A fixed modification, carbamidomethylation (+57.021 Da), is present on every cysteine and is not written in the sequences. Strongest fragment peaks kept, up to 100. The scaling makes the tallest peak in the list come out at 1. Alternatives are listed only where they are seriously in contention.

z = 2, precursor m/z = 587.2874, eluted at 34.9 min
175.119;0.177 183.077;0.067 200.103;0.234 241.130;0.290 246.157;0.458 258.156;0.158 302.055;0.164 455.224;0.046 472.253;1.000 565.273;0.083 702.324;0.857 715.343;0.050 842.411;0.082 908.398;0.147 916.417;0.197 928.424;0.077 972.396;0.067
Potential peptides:
- TRPMTDPEAR | 0.90
Theoretical neutral mass: 1172.5608 Da
Matched intensity: 78%
Protein match: DnaJ domain protein (SPO2850, Q5LPJ8)
Protein positions: 101-110
Species: Ruegeria pomeroyi
Peak assignments:
175.12	y1
241.13	b2-NH3
246.16	y2
258.16	b2
455.22	y4-NH3
472.25	y4
702.32	b6
916.42	y8
928.42	b8

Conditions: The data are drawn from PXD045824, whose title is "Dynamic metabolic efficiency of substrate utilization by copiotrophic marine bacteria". Organisms in this study: Alteromonas macleodii and Ruegeria pomeroyi DSS-3. Sample details: strain: DSS-3; material: cells; medium: acetate. Digestion enzyme: trypsin. The peptides were measured on Orbitrap Fusion.